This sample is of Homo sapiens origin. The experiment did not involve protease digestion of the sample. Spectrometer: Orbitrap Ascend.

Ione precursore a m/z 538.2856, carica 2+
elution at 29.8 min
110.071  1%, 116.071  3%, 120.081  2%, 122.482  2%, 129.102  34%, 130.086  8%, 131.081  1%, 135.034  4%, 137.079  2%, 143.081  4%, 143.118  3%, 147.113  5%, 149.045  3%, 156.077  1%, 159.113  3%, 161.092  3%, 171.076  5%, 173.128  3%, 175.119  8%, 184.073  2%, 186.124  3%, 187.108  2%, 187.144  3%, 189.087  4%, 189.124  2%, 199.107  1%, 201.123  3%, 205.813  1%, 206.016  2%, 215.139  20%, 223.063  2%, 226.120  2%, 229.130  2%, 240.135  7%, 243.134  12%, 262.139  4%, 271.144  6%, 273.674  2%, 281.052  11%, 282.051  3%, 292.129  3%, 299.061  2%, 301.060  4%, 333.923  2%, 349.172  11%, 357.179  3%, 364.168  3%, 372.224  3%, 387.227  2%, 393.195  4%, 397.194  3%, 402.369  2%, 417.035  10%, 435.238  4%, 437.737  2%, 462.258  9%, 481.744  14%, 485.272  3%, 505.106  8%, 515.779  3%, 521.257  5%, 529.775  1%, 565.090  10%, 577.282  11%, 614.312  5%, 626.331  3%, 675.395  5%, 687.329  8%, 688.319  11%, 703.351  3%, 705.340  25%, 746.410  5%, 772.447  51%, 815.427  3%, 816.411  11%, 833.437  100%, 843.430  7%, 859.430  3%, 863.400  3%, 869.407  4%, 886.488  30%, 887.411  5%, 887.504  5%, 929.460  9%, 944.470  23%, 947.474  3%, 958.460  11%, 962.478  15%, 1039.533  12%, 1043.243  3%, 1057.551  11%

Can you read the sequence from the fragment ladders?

The neutral mass of the precursor (m/z 538.2856, 2+) is 1074.557 Da.

y ions, from the C-terminus, starting at water plus a proton (19.018):
y1 147.113: +128.095 = K
y2 262.139: +115.026 = D
y3 349.172: +87.033 = S
y4 462.258: +113.086 = L/I
y5 577.282: +115.024 = D
y6 705.340: +128.058 = Q
y7 833.437: +128.097 = K
y8 962.478: +129.041 = E
Delta mass, final y ion to intact peptide (MH+): 113.09 = L/I

b ions, from the N-terminus, starting at a proton (1.007):
b2 243.134: +242.127 = a gap that could be E + L/I, or K + N
b? 614.312: +371.178 = a gap, not read here
b? 929.460: +315.148 = a gap, not read here
The last b ion falls 128.09 short of MH+ minus water, which corresponds to K

LEKQDISDK matches; calculated mass 1074.556 Da. The mass differences alone cannot distinguish L from I.

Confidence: 99%
Fragment ions:
  833.437 y7+
  129.102 y1-H2O+
  705.340 y6+
  944.470 y8-H2O+
  215.139 a2+
  962.478 y8+
  481.744 y8++
  243.134 b2+
  349.172 y3+
  577.282 y5+
  688.319 y6-NH3+
  816.411 y7-NH3+
  462.258 y4+
  929.460 b8+
  687.329 y6-H2O+
  130.086 y1-NH3+
  147.113 y1+
  614.312 b5+
  262.139 y2+
  485.272 internal KQDI
  815.427 y7-H2O+
  173.128 internal IS-CO
  201.123 internal IS
  357.179 internal QDI
  529.775 precursor-NH3++
Likely co-fragmented peptide: STNPFRPQK, 2+, precursor 537.79. Ions: b2+ 189.087, y3+ 372.224, y5+ 675.395, b6+ 703.351, y6+ 772.447, y7+ 886.488